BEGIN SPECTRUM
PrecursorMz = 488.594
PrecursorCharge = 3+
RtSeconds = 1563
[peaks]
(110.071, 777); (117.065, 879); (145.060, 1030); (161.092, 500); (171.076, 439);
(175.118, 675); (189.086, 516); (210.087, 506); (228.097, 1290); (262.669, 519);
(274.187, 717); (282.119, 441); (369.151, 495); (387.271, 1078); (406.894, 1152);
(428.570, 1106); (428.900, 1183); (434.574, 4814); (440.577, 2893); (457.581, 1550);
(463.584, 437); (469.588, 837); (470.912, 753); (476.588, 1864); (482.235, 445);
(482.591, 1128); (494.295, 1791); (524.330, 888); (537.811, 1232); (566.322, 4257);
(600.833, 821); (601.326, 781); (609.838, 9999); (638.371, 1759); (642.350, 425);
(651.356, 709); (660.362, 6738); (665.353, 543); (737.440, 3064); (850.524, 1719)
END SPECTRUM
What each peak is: 110.071 (immonium H) | 117.065 (a2) | 145.060 (b2) | 161.092 (ST-CO internal) | 171.076 (ST-H2O internal) | 175.118 (y1) | 189.086 (ST internal) | 228.097 (b3-H2O) | 262.669 (y4++) | 274.187 (y2) | 282.119 (GSH internal) | 369.151 (SGSH internal) | 387.271 (y3) | 406.894 (y11+++) | 440.577 (y12+++) | 469.588 (y13+++) | 482.591 (prec-H2O+++) | 494.295 (y8++) | 524.330 (y4) | 537.811 (y9++) | 566.322 (y10++) | 600.833 (y11-H2O++) | 601.326 (y11-NH3++) | 609.838 (y11++) | 638.371 (y5) | 651.356 (y12-H2O++) | 660.362 (y12++) | 737.440 (y6) | 850.524 (y7)
Proposed peptide: GSTSGSHIVNHLVR - 0.99
Elemental formula: C61H102N22O20
Monoisotopic mass: 1462.7641 Da
Bonds covered: 13 of 13
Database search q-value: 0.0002
Neutral mass: 1462.760 Da
Order taken from the database: none

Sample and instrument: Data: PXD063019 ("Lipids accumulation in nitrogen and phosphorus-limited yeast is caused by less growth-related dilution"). The study's record names Yarrowia lipolytica and Rhodotorula toruloides. The sample: strain: IFO0880; material: cells; method: label-free data-dependent acquisition, Orbitrap Fusion Lumos. The digestion used trypsin. Fragmentation was carried out by HCD.